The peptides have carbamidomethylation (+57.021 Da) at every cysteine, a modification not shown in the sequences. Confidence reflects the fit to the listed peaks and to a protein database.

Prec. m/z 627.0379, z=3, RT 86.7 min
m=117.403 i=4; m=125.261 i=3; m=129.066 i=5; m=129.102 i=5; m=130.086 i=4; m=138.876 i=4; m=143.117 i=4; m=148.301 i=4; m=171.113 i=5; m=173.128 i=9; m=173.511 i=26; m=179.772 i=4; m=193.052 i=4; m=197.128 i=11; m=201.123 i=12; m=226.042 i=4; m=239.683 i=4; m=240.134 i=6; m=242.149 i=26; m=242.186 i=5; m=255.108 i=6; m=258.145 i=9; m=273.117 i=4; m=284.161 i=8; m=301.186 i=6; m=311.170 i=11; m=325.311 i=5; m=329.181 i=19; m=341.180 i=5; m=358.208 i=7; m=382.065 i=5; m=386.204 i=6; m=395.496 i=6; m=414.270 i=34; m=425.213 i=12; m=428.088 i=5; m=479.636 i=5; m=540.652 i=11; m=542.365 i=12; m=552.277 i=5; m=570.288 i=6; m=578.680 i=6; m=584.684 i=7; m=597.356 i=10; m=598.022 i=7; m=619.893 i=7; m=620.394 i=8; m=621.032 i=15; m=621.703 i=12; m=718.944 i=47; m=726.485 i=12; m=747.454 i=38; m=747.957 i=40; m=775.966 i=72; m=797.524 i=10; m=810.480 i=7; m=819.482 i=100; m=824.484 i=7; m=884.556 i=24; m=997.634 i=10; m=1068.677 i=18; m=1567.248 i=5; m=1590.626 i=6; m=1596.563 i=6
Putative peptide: AGLSGGPTGLAISAALKPAVK - firm, 99%
Modifications: none | Error: -1.1 ppm | Share of listed intensity explained: 75% | Cleavages seen: 13 of 20 | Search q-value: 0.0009 | Source protein: Timeless circadian regulator (APOF, F7B504) | Peptide ends: one end was not made by the enzyme | Stretches of unproven order: A1-G2, P7-T8, G9-L10, A15-L16, P18-K21
Fragment annotation:
| m/z | ion |
|---|---|
| 414.270 | y(4) |
| 542.365 | y(5) |
| 726.485 | y(7) |
| 797.524 | y(8) |
| 884.556 | y(9) |
| 997.634 | y(10) |
| 1068.677 | y(11) |
| 619.893 | y(13) 2+ |
| 718.944 | y(15) 2+ |
| 747.454 | y(16) 2+ |
| 775.966 | y(17) 2+ |
| 819.482 | y(18) 2+ |
| 129.066 | b(2) |
| 242.149 | b(3) |
| 329.181 | b(4) |
| 386.204 | b(5) |
| 129.102 | y(1)-H2O |
| 130.086 | y(1)-NH3 |
| 810.480 | y(18)-H2O 2+ |
| 311.170 | b(4)-H2O |
| 425.213 | b(6)-H2O |
| 301.186 | a(4) |
| 358.208 | a(5) |
| 621.032 | precursor-H2O 3+ |
| 143.117 | GL-CO internal |
| 171.113 | GL internal |
| 173.128 | LS-CO internal |
| 201.123 | LS internal |
| 240.134 | GLS-H2O internal |
| 242.186 | LK internal |
| 258.145 | GLS internal |
| 620.394 | y(13) 2+ M+1 |
| 747.957 | y(16) 2+ M+1 |

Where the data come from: Material from Equus caballus was analysed. Recorded for this sample: material: pregnant mare serum gonadotropin product; product: company C. Enzyme: trypsin. The instrument in this experiment was Q Exactive.